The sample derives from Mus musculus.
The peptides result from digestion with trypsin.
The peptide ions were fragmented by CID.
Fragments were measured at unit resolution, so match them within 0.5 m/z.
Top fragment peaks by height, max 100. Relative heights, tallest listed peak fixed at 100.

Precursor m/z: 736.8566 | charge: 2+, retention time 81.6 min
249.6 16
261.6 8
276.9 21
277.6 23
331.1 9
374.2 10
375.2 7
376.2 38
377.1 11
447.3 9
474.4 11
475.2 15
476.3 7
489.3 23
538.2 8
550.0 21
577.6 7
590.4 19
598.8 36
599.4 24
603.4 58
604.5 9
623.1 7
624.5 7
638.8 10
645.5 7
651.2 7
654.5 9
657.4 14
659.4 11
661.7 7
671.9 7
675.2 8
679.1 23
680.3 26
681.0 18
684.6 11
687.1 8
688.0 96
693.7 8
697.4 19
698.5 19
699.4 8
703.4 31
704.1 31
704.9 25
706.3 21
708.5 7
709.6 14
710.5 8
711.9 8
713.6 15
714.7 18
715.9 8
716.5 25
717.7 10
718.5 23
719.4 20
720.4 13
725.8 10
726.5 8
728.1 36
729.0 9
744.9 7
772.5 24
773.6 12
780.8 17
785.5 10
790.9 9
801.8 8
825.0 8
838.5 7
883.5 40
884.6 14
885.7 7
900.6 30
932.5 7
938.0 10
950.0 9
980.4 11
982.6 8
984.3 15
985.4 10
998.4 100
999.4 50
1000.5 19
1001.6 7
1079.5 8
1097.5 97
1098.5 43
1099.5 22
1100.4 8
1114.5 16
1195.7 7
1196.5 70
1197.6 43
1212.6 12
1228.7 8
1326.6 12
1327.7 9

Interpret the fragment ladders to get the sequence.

The uncharged mass of the precursor at m/z 736.8566 (2+) is 1471.699 Da.

y series (read from the C-terminus; start 19.018, water plus a proton):
y? 374.2: +355.2 = a gap of unknown composition
y? 489.3: +115.1 = D
y? 603.4: +114.1 = N
y? 716.5: +113.1 = L/I
y? 883.5: +167.0 = a gap of unknown composition
y? 998.4: +114.9 = D
y? 1097.5: +99.1 = V
y? 1196.5: +99.0 = V
Delta mass, final y ion to intact peptide (MH+): 276.2 = a gap, perhaps E + F, or E + M(+15.99), or L/I + Y

b ladder as read from the N-terminus, with a proton (1.007) as the base:
b? 376.2: +375.2 = a gap of unknown composition
b? 475.2: +99.0 = V
b? 590.4: +115.2 = D
b? 1212.6: +622.2 = a gap of unknown composition
b? 1326.6: +114.0 = N
Taking water and the last b ion from MH+ leaves 128.1 = K/Q

The complement of y 374.2 lies 113.1 from b 1212.6: L/I

What the steps support is {276.2}VVD{167.0}LNDLN(K/Q); they leave the rest open. Each L may be isoleucine.

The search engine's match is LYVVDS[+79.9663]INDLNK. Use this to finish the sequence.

276.2 = LY (calculated 276.147)
167.0 = S[+79.9663] (calculated 166.998)
Total: 1471.696 Da calculated, 1471.699 Da from the precursor.

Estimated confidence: very strong
What each peak is:
  374.2 y3
  376.2 b3
  377.1 b3 iso1
  447.3 a4
  475.2 b4
  489.3 y4
  590.4 b5
  598.8 y10++
  603.4 y5
  604.5 y5 iso1
  659.4 b6-H3PO4
  680.3 y11++
  688.0 p-H3PO4++
  716.5 y6
  717.7 y6 iso1
  728.1 p-H2O++
  772.5 b7-H3PO4
  773.6 b7-H3PO4 iso1
  785.5 y7-H3PO4
  883.5 y7
  884.6 y7 iso1
  998.4 y8
  999.4 y8 iso1
  1079.5 y9-H2O
  1097.5 y9
  1098.5 y9 iso1
  1114.5 b10-H3PO4
  1196.5 y10
  1197.6 y10 iso1
  1212.6 b10
  1228.7 b11-H3PO4
  1326.6 b11
  1327.7 b11 iso1